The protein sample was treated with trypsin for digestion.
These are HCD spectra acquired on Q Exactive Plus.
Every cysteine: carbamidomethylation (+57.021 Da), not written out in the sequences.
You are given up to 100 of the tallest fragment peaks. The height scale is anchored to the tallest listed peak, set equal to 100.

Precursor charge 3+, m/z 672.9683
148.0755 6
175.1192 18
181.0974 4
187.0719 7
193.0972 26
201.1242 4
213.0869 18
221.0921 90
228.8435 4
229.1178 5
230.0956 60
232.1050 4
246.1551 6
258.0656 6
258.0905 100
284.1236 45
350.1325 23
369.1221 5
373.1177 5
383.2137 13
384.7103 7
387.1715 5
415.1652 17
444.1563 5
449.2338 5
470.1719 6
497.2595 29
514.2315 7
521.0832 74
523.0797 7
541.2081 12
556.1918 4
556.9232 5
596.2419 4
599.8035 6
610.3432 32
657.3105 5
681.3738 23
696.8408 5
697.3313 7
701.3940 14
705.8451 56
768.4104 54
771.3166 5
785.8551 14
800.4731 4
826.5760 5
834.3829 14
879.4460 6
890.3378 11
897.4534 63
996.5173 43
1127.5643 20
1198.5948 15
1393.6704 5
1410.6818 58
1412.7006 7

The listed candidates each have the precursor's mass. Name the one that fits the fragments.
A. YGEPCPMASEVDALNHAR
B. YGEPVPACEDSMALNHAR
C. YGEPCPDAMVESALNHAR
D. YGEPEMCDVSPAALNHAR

Answer C: YGEPCPDAMVESALNHAR. Matching b and y ions: 13 for A, 10 for B, 22 for C and 10 for D.

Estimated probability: 99%
Annotated peaks: 175.1192 y1 | 246.1551 y2 | 383.2137 y3 | 497.2595 y4 | 610.3432 y5 | 681.3738 y6 | 768.4104 y7 | 384.7103 y7^2+ | 897.4534 y8 | 449.2338 y8^2+ | 996.5173 y9 | 1127.5643 y10 | 1198.5948 y11 | 599.8035 y11^2+ | 657.3105 y12^2+ | 1410.6818 y13 | 705.8451 y13^2+ | 785.8551 y14^2+ | 834.3829 y15^2+ | 221.0921 b2 | 350.1325 b3 | 890.3378 b8 | 879.4460 y8-H2O | 1393.6704 y13-NH3 | 696.8408 y13-H2O^2+ | 697.3313 y13-NH3^2+ | 193.0972 a2 | 187.0719 GE internal | 201.1242 VE-CO internal | 213.0869 PD internal | 229.1178 VE internal | 230.0956 PC-CO internal | 258.0905 PC internal | 284.1236 GEP internal | 373.1177 CPD internal | 415.1652 PDAM internal | 444.1563 GEPC internal | 470.1719 PCPD internal | 514.2315 PDAMV internal | 541.2081 PCPDA internal